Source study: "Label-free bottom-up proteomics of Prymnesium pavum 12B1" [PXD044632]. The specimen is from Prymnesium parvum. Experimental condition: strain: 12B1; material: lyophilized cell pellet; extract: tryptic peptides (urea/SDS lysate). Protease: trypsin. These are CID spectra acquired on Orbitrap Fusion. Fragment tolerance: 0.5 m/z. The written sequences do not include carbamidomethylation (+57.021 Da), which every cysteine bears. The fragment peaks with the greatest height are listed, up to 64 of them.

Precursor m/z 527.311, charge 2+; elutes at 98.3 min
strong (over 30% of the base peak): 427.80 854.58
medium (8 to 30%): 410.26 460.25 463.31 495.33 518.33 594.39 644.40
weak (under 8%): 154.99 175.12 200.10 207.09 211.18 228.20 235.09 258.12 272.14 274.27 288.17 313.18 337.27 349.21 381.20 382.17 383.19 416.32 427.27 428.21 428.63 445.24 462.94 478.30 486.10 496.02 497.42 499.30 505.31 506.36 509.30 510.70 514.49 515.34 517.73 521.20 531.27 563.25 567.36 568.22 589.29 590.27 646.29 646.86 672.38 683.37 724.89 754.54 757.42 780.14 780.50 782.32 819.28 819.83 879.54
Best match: GAAPLLAWVR (prob. 0.99)
Calculated monoisotopic mass: 1052.6131 Da
Share of listed intensity explained: 75%
Bond coverage: 8 of 9
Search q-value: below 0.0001
Precursor neutral mass: 1052.607 Da
Residues whose order the peaks leave open: G1-A2
Ions assigned: 175.12 [y(1)], 274.27 [y(2)], 460.25 [y(3)], 531.27 [y(4)], 644.40 [y(5)], 757.42 [y(6)], 854.58 [y(7)], 427.80 [y(7)(2+)], 463.31 [y(8)(2+)], 200.10 [b(3)], 410.26 [b(5)], 594.39 [b(7)], 780.50 [b(8)], 879.54 [b(9)], 505.31 [b(6)-H2O], 495.33 [a(6)], 518.33 [p-H2O(2+)], 506.36 [b(6)-H2O M+1]